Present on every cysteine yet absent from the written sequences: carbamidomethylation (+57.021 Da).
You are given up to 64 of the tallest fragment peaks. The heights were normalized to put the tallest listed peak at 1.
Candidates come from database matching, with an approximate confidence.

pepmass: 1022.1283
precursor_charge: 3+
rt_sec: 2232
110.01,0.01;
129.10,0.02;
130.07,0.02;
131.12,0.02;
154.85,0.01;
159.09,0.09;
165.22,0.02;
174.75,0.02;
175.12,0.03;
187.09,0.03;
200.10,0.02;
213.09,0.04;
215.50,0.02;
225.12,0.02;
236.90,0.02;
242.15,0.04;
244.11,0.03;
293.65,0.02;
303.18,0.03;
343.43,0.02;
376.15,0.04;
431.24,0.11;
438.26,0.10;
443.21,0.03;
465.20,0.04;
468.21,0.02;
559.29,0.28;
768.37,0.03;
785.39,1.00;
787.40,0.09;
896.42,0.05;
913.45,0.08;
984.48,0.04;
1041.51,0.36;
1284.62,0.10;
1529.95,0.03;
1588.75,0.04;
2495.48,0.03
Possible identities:
1. WSAWSASKSGNWESSEGWGAQPEGAGAQR | probable
Elemental formula: C133H186N40O45
Share of listed intensity explained: 71%
Source protein: Sorting nexin-9 (SNX9, Q9Y5X1)
Location: 108-136
Neutral mass: 3063.363 Da
Stretches of unproven order: W1-W18, P22-E23, G24-A25, G26-A27
Peak assignments:
159.09  imm W
175.12  y1+
200.10  int. AQ
244.11  int. GW
303.18  y2+
431.24  y4+
559.29  y6+
785.39  y8+
896.42  y9-NH3+
913.45  y9+
984.48  y10+
1041.51  y11+

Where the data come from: Material from Homo sapiens was analysed. The fragments were produced by HCD.